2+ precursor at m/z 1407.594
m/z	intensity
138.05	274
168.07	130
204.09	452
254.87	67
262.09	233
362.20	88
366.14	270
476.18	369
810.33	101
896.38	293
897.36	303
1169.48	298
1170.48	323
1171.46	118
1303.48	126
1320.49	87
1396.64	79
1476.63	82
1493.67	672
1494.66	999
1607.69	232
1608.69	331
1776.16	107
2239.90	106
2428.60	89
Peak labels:
ion	m/z
b2	262.09
y3	362.20
b4	476.18
y8	896.38
y10	1169.48
y10 iso1	1170.48
b11-NH3	1303.48
y12	1396.64
y13-NH3	1476.63
y13	1493.67
y13 iso1	1494.66
y14	1607.69
y14 iso1	1608.69
Peptide: TC(+57.02)VDVNEC(+57.02)DLNPNIC(+57.02)LSGTC(+57.02)ENTK isolated at M+1 (35%); alternatively TC(+57.02)VDVNEC(+57.02)DLN(+0.98)PNIC(+57.02)LSGTC(+57.02)ENTK (35%); alternatively TC(+57.02)VDVNEC(+57.02)DLNPN(+0.98)IC(+57.02)LSGTC(+57.02)ENTK (5%); alternatively TC(+57.02)VDVNEC(+57.02)DLNPNIC(+57.02)LSGTC(+57.02)EN(+0.98)TK (5%)
Neutral mass: 2813.173 Da (M+1 peak)

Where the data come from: Organism(s): Homo sapiens. Recorded for this sample: fraction: 01. Proteins were digested with trypsin. Peptides were fragmented with HCD.